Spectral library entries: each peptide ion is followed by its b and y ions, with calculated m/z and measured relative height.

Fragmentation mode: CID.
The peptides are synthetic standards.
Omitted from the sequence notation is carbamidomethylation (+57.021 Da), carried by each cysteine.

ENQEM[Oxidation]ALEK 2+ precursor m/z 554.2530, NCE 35
(244.093, 13) = b2
(276.155, 81) = y2
(304.160, 5) = y5 2+
(372.151, 6) = b3
(389.239, 40) = y3
(432.710, 36) = y7 2+
(460.277, 100) = y4
(489.732, 38) = y8 2+
(501.194, 36) = b4
(607.312, 59) = y5
(648.229, 6) = b5
(719.266, 12) = b6
(736.355, 77) = y6
(832.351, 21) = b7
(864.413, 22) = y7
(961.393, 25) = b8
(978.456, 11) = y8

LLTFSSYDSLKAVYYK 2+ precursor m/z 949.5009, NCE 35
(310.176, 11) = y2
(328.223, 4) = b3
(473.239, 34) = y3
(475.292, 6) = b4
(486.282, 1) = y8 2+
(562.324, 3) = b5
(572.308, 12) = y4
(625.327, 4) = y10 2+
(628.332, 1) = b11 2+
(643.345, 27) = y5
(649.356, 5) = b6
(663.851, 2) = b12 2+
(668.843, 6) = y11 2+
(712.359, 10) = y12 2+
(713.385, 2) = b13 2+
(771.440, 19) = y6
(785.893, 43) = y13 2+
(812.419, 3) = b7
(836.417, 100) = y14 2+
(876.448, 8) = b15 2+
(884.524, 15) = y7
(892.959, 12) = y15 2+
(927.446, 44) = b8
(971.556, 27) = y8
(1014.478, 9) = b9
(1086.583, 27) = y9
(1127.562, 7) = b10
(1249.646, 20) = y10
(1255.657, 5) = b11
(1326.694, 10) = b12
(1336.678, 31) = y11
(1423.710, 39) = y12
(1425.762, 43) = b13
(1570.779, 9) = y13
(1588.826, 14) = b14
(1671.826, 4) = y14
(1751.889, 7) = b15

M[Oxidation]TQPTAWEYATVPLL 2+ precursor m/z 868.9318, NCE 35
(245.186, 1) = y2
(249.090, 1) = b2
(342.239, 46) = y3
(377.149, 1) = b3
(441.307, 4) = y4
(474.202, 1) = b4
(542.355, 2) = y5
(575.249, 1) = b5
(613.392, 3) = y6
(646.286, 6) = b6
(776.455, 6) = y7
(832.366, 16) = b7
(905.498, 10) = y8
(961.408, 5) = b8
(1091.577, 8) = y9
(1124.472, 4) = b9
(1162.614, 1) = y10
(1195.509, 4) = b10
(1263.662, 1) = y11
(1296.557, 6) = b11
(1360.715, 2) = y12
(1395.625, 100) = b12
(1492.678, 1) = b13

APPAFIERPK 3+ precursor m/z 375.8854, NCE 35
(147.113, 1) = y1
(169.097, 100) = b2
(200.637, 3) = y3 2+
(244.166, 2) = y2
(265.158, 1) = y4 2+
(266.150, 2) = b3
(321.700, 3) = y5 2+
(337.187, 2) = b4
(395.235, 5) = y6 2+
(400.267, 6) = y3
(430.753, 14) = y7 2+
(441.745, 1) = b8 2+
(484.255, 8) = b5
(490.272, 2) = b9 2+
(527.806, 67) = y9 2+
(529.309, 12) = y4
(597.340, 1) = b6
(642.393, 4) = y5
(726.382, 1) = b7
(789.462, 6) = y6
(860.499, 1) = y7
(882.483, 1) = b8

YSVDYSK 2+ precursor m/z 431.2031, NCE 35
(147.113, 2) = y1
(234.145, 4) = y2
(251.103, 39) = b2
(306.155, 2) = y5 2+
(349.671, 1) = y6 2+
(350.171, 1) = b3
(397.208, 9) = y3
(465.198, 5) = b4
(512.235, 21) = y4
(611.304, 100) = y5
(628.261, 1) = b5
(698.336, 37) = y6
(715.293, 1) = b6

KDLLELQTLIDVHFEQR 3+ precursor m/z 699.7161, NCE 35
(244.129, 6) = b2
(290.148, 1) = y4 2+
(300.174, 1) = b5 2+
(303.178, 26) = y2
(357.213, 8) = b3
(358.677, 20) = y5 2+
(408.212, 39) = y6 2+
(432.220, 15) = y3
(465.725, 12) = y7 2+
(470.297, 11) = b4
(471.269, 6) = b8 2+
(522.267, 14) = y8 2+
(527.811, 6) = b9 2+
(578.809, 7) = y9 2+
(579.289, 62) = y4
(584.353, 9) = b10 2+
(599.340, 14) = b5
(629.333, 25) = y10 2+
(641.866, 10) = b11 2+
(691.401, 13) = b12 2+
(693.362, 8) = y11 2+
(712.424, 12) = b6
(716.347, 51) = y5
(749.904, 39) = y12 2+
(759.930, 26) = b13 2+
(814.426, 41) = y13 2+
(815.416, 28) = y6
(833.464, 12) = b14 2+
(840.483, 15) = b7
(870.968, 59) = y14 2+
(897.985, 27) = b15 2+
(927.510, 43) = y15 2+
(930.443, 57) = y7
(941.530, 16) = b8
(962.015, 11) = b16 2+
(985.023, 100) = y16 2+
(1043.527, 32) = y8
(1054.614, 13) = b9
(1156.611, 9) = y9
(1167.698, 8) = b10
(1257.659, 10) = y10
(1282.725, 18) = b11
(1381.794, 7) = b12
(1385.717, 2) = y11
(1498.801, 1) = y12
(1518.853, 1) = b13
(1627.844, 1) = y13

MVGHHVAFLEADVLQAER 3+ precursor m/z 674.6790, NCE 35
(213.102, 1) = b4 2+
(231.116, 1) = b2
(252.132, 1) = y4 2+
(288.138, 1) = b3
(304.162, 8) = y2
(308.674, 1) = y5 2+
(331.166, 1) = b6 2+
(358.208, 1) = y6 2+
(366.684, 1) = b7 2+
(375.199, 17) = y3
(425.197, 1) = b4
(440.218, 4) = b8 2+
(451.241, 2) = y8 2+
(496.760, 21) = b9 2+
(503.257, 41) = y4
(515.762, 1) = y9 2+
(561.282, 48) = b10 2+
(562.255, 7) = b5
(572.304, 3) = y10 2+
(596.800, 51) = b11 2+
(616.341, 57) = y5
(645.838, 6) = y11 2+
(654.314, 69) = b12 2+
(661.324, 2) = b6
(681.357, 1) = y12 2+
(703.848, 100) = b13 2+
(715.410, 13) = y6
(730.891, 1) = y13 2+
(732.361, 5) = b7
(830.437, 25) = y7
(867.950, 1) = y15 2+
(879.429, 6) = b8
(901.474, 17) = y8
(945.995, 1) = y17 2+
(992.513, 6) = b9
(1030.516, 10) = y9
(1121.556, 3) = b10
(1143.600, 1) = y10
(1192.593, 1) = b11
(1290.669, 1) = y11
(1307.620, 1) = b12
(1406.688, 1) = b13
(1519.773, 1) = b14

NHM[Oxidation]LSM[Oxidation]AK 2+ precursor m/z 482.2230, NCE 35
(147.113, 3) = y1
(218.150, 7) = y2
(252.109, 68) = b2
(256.618, 1) = b4 2+
(283.154, 1) = y5 2+
(300.134, 1) = b5 2+
(356.672, 1) = y6 2+
(365.185, 7) = y3
(373.652, 1) = b6 2+
(399.145, 16) = b3
(409.170, 7) = b7 2+
(425.202, 86) = y7 2+
(452.217, 27) = y4
(512.229, 9) = b4
(565.301, 48) = y5
(599.261, 4) = b5
(712.337, 100) = y6
(746.296, 5) = b6
(817.333, 9) = b7
(849.396, 1) = y7

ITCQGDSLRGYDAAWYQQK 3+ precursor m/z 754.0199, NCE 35
(215.139, 2) = b2
(275.171, 2) = y2
(375.170, 2) = b3
(376.690, 2) = y5 2+
(403.230, 5) = y3
(412.208, 2) = y6 2+
(503.228, 5) = b4
(505.241, 2) = y8 2+
(516.251, 6) = b9 2+
(544.761, 2) = b10 2+
(560.250, 3) = b5
(566.293, 23) = y4
(615.283, 2) = y10 2+
(626.293, 9) = b11 2+
(675.277, 13) = b6
(683.806, 24) = b12 2+
(693.333, 15) = y11 2+
(752.373, 1) = y5
(762.309, 2) = b7
(823.410, 17) = y6
(847.883, 13) = b15 2+
(850.905, 20) = y14 2+
(875.393, 4) = b8
(879.416, 100) = y15 2+
(894.447, 25) = y7
(929.415, 9) = b16 2+
(1009.474, 18) = y8
(1031.494, 2) = b9
(1088.515, 1) = b10
(1172.537, 1) = y9
(1229.559, 5) = y10
(1251.579, 1) = b11
(1366.606, 1) = b12
(1385.660, 1) = y11
(1437.643, 1) = b13
(1508.680, 1) = b14
(1585.776, 1) = y13
(1694.759, 1) = b15

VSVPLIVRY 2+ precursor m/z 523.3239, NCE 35
(182.081, 1) = y1
(187.108, 2) = b2
(286.176, 5) = b3
(332.213, 1) = y5 2+
(338.182, 5) = y2
(380.739, 45) = y6 2+
(383.229, 1) = b4
(430.274, 27) = y7 2+
(432.787, 9) = b8 2+
(437.251, 6) = y3
(473.790, 1) = y8 2+
(496.313, 1) = b5
(550.335, 4) = y4
(609.397, 2) = b6
(663.419, 2) = y5
(708.465, 1) = b7
(760.472, 100) = y6
(859.540, 6) = y7
(864.567, 4) = b8
(946.572, 1) = y8